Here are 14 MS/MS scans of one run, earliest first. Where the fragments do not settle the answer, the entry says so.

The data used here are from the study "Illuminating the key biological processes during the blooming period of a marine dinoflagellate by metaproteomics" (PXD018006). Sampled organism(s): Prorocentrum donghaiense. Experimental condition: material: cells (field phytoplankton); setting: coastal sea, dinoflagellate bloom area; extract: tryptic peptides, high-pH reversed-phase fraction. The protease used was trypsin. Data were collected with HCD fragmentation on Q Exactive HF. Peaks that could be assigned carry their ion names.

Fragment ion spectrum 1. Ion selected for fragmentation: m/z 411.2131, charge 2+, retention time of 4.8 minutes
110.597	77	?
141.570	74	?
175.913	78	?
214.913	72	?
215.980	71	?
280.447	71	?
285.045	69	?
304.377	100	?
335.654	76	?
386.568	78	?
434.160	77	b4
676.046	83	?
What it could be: {"GFDNIQK": "60%"}

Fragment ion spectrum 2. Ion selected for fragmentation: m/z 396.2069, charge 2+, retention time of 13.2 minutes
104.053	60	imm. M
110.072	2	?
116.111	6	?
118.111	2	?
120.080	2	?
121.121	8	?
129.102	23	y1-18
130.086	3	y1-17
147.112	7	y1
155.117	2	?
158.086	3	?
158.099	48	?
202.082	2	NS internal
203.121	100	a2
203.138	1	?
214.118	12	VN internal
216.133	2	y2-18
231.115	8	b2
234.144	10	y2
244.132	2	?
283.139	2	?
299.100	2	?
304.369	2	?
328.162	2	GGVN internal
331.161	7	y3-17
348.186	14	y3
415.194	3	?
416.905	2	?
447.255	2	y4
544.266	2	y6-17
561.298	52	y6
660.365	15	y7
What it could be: {"MVGGVNSK": "99%"}
Modifications: none | Formula: C32H58N10O11S | Monoisotopic mass: 790.4007 Da | Share of listed intensity explained: 79% | Backbone bonds with an ion: 6 of 7 | Protein: CoA-binding domain-containing protein (PCOR1329_LOCUS10561, A0ABN9QFB8)

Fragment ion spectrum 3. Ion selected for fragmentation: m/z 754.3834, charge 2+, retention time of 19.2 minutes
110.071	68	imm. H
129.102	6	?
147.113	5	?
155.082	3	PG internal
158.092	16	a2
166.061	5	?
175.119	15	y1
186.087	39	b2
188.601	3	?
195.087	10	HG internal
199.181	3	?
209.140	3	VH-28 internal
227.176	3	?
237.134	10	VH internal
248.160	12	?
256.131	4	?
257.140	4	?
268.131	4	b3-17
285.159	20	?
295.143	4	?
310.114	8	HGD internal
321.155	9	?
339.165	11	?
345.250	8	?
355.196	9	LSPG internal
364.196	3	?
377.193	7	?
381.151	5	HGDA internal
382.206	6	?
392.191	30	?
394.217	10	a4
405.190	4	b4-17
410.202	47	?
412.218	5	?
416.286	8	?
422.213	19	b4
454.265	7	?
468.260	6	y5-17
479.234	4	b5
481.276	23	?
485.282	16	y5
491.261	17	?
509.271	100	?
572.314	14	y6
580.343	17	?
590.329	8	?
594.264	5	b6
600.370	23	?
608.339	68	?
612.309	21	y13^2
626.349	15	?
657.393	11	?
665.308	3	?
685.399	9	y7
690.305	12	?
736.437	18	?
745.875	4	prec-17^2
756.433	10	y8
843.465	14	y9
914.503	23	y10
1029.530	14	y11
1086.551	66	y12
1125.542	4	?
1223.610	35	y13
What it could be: {"NAVHGDASALSPGGVR": "99%"}
Modifications: none | Formula: C62H102N22O22 | Monoisotopic mass: 1506.7539 Da | Share of listed intensity explained: 47% | Backbone bonds with an ion: 11 of 15

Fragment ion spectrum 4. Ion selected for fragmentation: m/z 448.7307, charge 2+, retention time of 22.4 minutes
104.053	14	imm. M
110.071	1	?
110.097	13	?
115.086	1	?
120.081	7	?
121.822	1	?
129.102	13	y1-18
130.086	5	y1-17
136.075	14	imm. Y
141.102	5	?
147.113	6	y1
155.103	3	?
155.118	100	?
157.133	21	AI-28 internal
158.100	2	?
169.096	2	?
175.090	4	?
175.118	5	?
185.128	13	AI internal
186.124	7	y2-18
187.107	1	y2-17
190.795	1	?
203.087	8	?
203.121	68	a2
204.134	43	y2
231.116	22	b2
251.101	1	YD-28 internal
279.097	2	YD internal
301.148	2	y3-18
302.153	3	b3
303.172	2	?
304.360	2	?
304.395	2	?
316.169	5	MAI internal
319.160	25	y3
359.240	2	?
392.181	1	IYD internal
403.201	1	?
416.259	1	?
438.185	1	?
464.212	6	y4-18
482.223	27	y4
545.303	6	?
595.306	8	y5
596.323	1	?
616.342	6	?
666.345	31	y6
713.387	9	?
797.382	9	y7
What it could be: {"VMAIYDGK": "99%"}
Modifications: none | Formula: C40H65N9O12S | Monoisotopic mass: 895.4473 Da | Share of listed intensity explained: 65% | Backbone bonds with an ion: 7 of 7 | Protein: Alanine--tRNA ligase (PCOR1329_LOCUS26152, A0ABN9S382)

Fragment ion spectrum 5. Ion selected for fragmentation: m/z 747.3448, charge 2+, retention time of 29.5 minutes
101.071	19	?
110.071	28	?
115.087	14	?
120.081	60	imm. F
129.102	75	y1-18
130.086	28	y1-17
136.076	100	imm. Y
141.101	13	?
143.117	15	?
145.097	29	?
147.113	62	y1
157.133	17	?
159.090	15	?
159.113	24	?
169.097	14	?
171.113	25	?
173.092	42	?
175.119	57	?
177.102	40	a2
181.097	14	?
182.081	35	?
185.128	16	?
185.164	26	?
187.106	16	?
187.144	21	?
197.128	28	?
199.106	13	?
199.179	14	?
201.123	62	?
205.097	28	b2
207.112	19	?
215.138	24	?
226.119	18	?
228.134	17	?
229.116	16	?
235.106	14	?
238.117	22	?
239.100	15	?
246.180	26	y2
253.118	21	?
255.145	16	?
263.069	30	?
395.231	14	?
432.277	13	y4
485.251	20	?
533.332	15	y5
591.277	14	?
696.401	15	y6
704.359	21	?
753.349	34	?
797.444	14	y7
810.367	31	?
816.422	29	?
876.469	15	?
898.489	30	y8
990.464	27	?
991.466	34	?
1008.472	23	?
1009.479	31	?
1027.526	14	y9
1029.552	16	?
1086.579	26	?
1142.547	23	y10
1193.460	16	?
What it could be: {"GFM[+15.9949]DETTYTSVVK": "99%"}
Modifications: oxidation on M3 | Formula: C65H100N14O24S | Monoisotopic mass: 1492.6756 Da | Share of listed intensity explained: 33% | Backbone bonds with an ion: 10 of 12 | Protein: sulfate adenylyltransferase (PCOR1329_LOCUS37923, A0ABN9TD39)

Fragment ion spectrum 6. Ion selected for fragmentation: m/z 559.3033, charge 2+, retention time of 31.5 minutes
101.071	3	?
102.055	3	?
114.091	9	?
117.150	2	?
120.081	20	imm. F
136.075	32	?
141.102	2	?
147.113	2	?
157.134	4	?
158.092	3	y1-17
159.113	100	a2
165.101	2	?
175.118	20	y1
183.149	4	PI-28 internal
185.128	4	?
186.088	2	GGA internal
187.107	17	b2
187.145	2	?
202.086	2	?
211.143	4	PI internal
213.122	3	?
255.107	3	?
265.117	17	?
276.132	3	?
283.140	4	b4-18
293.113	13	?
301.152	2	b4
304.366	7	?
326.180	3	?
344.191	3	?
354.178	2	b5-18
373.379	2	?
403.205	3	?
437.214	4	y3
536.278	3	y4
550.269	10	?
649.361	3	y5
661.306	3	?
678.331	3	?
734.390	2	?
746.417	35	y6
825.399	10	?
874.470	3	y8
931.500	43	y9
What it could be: {"SVGGAPIVFDR": "99%"}
Modifications: none | Formula: C50H80N14O15 | Monoisotopic mass: 1116.5928 Da | Share of listed intensity explained: 64% | Backbone bonds with an ion: 8 of 10 | Protein: glutamate-1-semialdehyde 2,1-aminomutase (PCOR1329_LOCUS13405, A0ABN9QQ86)

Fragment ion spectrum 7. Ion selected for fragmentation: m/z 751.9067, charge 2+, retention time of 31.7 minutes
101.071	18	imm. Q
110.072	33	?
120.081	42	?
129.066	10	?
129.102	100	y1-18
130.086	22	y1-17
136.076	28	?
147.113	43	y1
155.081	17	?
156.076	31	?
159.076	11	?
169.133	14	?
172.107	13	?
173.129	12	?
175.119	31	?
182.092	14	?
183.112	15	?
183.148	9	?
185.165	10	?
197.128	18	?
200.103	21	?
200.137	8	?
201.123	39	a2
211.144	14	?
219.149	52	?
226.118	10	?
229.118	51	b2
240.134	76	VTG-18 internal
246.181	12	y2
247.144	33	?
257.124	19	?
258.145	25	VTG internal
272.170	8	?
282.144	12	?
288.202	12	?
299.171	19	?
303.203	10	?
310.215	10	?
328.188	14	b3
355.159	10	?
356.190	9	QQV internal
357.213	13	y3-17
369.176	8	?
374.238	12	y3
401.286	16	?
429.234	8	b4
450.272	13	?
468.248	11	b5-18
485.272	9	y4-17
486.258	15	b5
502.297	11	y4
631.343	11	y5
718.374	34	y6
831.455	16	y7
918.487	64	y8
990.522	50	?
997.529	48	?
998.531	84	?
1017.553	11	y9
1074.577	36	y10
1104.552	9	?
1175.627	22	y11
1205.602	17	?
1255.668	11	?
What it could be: {"LDVTGVSLSEQQVK": "99%"}
Modifications: none | Formula: C64H111N17O24 | Monoisotopic mass: 1501.7988 Da | Share of listed intensity explained: 46% | Backbone bonds with an ion: 12 of 13 | Protein: Cyclopropane-fatty-acyl-phospholipid synthase (PCOR1329_LOCUS31655, A0ABN9SQZ3)

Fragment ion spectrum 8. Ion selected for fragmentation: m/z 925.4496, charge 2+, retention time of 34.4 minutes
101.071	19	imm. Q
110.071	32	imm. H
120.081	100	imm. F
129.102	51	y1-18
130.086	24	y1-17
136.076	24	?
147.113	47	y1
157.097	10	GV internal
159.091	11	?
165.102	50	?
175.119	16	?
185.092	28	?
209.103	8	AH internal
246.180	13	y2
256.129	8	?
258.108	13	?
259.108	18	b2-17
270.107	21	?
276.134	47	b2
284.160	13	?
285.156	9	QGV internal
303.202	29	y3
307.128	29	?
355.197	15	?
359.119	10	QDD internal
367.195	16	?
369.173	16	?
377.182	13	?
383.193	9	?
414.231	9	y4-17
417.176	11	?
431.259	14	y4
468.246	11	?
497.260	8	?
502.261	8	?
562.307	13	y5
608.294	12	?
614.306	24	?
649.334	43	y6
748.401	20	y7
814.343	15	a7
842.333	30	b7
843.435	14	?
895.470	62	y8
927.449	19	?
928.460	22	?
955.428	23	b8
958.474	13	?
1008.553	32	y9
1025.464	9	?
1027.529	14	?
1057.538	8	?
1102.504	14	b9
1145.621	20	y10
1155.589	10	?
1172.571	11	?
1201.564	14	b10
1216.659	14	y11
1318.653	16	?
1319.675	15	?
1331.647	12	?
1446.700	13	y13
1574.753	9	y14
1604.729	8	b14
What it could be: {"FQQDDAHIFVSMQGVK": "99%"}
Modifications: none | Formula: C82H124N22O25S | Monoisotopic mass: 1848.8829 Da | Share of listed intensity explained: 60% | Backbone bonds with an ion: 13 of 15

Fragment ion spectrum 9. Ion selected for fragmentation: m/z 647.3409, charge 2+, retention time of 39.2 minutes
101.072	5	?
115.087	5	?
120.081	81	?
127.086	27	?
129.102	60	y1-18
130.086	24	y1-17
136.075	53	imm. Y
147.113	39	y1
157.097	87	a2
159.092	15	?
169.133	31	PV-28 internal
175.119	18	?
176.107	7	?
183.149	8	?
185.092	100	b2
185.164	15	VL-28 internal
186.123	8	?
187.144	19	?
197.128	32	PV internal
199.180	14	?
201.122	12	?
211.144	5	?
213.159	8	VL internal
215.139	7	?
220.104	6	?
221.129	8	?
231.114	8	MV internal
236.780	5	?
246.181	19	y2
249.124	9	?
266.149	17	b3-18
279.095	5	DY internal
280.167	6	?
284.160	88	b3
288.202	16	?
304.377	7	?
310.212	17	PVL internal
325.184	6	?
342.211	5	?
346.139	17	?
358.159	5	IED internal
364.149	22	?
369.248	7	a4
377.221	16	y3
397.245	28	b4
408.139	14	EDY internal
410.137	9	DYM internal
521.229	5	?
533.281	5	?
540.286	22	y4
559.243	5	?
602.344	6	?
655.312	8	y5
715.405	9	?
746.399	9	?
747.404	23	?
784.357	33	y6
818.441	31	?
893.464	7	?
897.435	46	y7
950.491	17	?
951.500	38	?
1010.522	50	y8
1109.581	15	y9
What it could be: {"SPVLIEDYMVK": "99%"}
Modifications: none | Formula: C59H96N12O18S | Monoisotopic mass: 1292.6686 Da | Share of listed intensity explained: 64% | Backbone bonds with an ion: 9 of 10 | Protein: proton-translocating NAD(P)(+) transhydrogenase (PCOR1329_LOCUS42004, A0ABN9TVK8)

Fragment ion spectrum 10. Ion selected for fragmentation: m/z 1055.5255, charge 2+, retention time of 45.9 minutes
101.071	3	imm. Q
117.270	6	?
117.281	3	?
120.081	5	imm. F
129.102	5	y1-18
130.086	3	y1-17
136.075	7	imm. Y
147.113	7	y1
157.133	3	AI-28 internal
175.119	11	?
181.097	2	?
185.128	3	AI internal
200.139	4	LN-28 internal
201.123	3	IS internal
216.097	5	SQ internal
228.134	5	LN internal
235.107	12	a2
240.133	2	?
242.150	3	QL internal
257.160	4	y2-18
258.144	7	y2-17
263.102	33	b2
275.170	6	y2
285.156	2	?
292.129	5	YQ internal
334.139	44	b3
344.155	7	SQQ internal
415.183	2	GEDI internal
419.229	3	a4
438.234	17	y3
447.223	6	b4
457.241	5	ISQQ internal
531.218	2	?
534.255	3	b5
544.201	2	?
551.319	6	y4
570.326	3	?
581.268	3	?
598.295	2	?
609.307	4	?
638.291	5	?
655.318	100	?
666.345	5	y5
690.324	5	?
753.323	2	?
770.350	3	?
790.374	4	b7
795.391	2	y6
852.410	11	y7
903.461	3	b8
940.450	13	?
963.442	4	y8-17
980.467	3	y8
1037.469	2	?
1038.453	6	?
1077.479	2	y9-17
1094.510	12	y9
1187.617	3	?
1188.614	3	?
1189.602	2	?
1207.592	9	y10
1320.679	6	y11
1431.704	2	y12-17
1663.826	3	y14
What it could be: {"DFAISQQLLNQGEDIYQK": "99%"}
Modifications: none | Formula: C93H144N24O32 | Monoisotopic mass: 2109.0378 Da | Share of listed intensity explained: 60% | Backbone bonds with an ion: 15 of 17 | Protein: GST C-terminal domain-containing protein (PCOR1329_LOCUS4175, A0ABN9PQX9)

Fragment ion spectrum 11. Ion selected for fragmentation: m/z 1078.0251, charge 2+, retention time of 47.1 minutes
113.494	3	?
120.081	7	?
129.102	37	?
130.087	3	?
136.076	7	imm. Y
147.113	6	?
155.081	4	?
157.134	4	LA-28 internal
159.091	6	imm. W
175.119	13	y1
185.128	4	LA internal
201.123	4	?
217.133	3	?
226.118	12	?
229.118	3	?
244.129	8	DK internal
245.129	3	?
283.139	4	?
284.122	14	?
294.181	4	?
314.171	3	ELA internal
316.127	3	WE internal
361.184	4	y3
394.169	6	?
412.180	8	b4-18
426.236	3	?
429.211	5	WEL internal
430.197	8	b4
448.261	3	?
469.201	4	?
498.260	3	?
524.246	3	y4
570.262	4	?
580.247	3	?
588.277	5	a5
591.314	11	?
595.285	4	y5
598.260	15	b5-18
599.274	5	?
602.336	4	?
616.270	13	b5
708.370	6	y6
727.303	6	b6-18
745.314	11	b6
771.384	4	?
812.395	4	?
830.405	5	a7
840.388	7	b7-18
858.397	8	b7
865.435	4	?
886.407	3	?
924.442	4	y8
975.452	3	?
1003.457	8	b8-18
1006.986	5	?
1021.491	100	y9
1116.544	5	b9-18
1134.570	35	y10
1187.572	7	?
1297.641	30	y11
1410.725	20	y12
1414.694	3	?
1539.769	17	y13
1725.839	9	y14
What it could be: {"EGDKWELYIPSELAYGER": "99%"}
Modifications: none | Formula: C98H143N23O32 | Monoisotopic mass: 2154.0269 Da | Share of listed intensity explained: 68% | Backbone bonds with an ion: 12 of 17

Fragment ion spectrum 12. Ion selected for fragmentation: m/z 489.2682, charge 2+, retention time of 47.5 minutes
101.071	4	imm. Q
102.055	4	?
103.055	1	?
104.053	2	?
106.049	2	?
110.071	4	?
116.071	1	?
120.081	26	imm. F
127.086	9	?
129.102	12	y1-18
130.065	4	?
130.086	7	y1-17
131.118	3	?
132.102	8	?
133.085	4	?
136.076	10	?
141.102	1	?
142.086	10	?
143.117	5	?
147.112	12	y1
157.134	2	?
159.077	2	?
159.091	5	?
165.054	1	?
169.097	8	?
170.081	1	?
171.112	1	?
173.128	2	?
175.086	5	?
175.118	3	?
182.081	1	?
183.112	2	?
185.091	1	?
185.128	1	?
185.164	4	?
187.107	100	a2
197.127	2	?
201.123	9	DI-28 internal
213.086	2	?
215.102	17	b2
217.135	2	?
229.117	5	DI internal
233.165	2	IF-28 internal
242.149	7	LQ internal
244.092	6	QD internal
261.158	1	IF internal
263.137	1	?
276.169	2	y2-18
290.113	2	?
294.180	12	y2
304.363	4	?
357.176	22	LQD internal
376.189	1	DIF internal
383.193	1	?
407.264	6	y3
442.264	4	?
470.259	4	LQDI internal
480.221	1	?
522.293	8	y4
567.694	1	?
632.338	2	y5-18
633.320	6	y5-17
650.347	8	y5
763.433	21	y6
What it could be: {"DVLQDIFK": "99%"}
Modifications: none | Formula: C45H72N10O14 | Monoisotopic mass: 976.5229 Da | Share of listed intensity explained: 70% | Backbone bonds with an ion: 6 of 7 | Protein: Uncharacterized protein (PCOR1329_LOCUS60549, A0ABN9VRD3)

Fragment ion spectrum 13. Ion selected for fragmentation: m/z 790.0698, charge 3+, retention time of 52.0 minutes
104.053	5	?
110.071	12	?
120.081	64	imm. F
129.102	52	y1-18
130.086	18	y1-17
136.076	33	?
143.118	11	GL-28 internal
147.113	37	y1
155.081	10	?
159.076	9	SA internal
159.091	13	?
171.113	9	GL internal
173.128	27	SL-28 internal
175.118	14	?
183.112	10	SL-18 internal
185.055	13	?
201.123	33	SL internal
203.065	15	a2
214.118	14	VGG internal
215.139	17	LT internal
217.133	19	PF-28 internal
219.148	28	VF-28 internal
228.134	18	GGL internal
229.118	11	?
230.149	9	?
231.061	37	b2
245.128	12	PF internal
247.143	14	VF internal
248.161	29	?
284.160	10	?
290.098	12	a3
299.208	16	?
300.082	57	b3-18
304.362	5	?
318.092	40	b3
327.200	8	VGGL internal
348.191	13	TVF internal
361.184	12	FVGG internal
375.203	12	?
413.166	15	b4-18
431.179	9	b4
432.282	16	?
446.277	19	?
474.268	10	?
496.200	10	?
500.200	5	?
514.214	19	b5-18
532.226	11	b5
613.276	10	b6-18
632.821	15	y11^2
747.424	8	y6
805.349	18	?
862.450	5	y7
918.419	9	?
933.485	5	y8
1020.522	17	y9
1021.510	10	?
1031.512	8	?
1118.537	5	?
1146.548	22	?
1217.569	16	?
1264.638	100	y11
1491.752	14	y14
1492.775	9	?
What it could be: {"DDSLTVFVGGLPFSADEETLKK": "99%"}
Modifications: none | Formula: C106H166N24O37 | Monoisotopic mass: 2367.1846 Da | Share of listed intensity explained: 70% | Backbone bonds with an ion: 11 of 21

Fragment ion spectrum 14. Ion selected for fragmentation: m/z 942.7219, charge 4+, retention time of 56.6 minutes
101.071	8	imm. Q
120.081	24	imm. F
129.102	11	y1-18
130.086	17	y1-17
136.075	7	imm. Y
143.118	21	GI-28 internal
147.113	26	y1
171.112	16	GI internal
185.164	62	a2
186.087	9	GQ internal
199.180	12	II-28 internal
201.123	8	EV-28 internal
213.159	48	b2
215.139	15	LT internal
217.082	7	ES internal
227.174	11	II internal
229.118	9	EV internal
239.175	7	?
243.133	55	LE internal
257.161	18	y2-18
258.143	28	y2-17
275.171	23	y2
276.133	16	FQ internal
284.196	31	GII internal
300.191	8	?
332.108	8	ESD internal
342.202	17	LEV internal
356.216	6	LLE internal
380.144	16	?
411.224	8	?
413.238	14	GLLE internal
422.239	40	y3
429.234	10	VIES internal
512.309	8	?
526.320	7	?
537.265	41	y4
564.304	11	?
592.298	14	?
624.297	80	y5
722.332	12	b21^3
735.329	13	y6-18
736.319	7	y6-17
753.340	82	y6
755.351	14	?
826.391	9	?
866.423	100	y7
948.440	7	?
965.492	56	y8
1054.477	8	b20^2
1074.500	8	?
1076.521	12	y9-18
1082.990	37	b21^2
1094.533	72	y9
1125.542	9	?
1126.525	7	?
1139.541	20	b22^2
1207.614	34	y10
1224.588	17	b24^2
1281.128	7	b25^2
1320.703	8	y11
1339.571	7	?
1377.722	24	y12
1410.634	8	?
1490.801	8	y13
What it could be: {"VLTEYYASDKEHSAAEGAGQGIIGLLEVIESDFQK": "90%"}
Modifications: none | Formula: C167H259N41O58 | Monoisotopic mass: 3766.8578 Da | Share of listed intensity explained: 89% | Backbone bonds with an ion: 16 of 34